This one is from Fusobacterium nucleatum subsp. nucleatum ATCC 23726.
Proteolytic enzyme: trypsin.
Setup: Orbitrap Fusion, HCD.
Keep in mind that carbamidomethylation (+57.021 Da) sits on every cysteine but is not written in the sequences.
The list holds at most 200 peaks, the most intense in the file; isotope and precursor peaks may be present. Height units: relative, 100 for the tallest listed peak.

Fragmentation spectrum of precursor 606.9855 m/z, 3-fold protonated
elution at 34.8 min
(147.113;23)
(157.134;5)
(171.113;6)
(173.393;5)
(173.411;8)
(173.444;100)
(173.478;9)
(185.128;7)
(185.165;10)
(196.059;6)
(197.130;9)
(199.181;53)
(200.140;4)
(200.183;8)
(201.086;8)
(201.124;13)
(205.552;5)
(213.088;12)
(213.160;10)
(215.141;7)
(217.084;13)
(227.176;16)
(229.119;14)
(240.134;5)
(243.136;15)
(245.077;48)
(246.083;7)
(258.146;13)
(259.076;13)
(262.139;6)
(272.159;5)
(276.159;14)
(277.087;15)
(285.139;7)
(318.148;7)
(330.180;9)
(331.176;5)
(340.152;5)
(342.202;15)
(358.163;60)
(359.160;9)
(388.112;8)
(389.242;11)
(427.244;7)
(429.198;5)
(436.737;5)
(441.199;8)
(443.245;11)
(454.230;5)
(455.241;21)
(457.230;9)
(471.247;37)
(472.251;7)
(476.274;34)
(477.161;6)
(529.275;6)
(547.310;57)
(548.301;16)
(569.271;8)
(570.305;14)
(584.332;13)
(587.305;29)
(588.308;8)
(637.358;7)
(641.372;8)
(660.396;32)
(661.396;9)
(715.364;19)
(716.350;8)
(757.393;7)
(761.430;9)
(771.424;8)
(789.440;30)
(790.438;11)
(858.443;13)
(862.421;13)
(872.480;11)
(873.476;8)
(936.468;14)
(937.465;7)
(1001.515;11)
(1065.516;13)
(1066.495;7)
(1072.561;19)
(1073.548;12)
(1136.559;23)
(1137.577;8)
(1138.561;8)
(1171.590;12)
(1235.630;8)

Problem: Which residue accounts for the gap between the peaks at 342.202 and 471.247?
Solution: A gap of 129.045 fits glutamate (E), residue mass 129.043.

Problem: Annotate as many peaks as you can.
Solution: 147.113 is y1 | 199.181 is a2 | 200.183 is a2 iso1 | 227.176 is b2 | 258.146 is y2-H2O | 276.159 is y2 | 340.152 is int. LDE-H2O | 342.202 is b3 | 358.163 is int. LDE | 389.242 is y3 | 457.230 is int. DEIV | 471.247 is b4 | 472.251 is b4 iso1 | 476.274 is y4 | 547.310 is y5 | 584.332 is b5 | 660.396 is y6 | 661.396 is y6 iso1 | 771.424 is y7-H2O | 789.440 is y7 | 790.438 is y7 iso1 | 872.480 is y8-CH4SO | 936.468 is y8 | 937.465 is y8 iso1 | 1001.515 is y9-CH4SO | 1065.516 is y9 | 1072.561 is y10-CH4SO | 1136.559 is y10 | 1235.630 is y11

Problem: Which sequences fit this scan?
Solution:
  ILDEIVAEM(ox)EIASLEK [firm, 99%]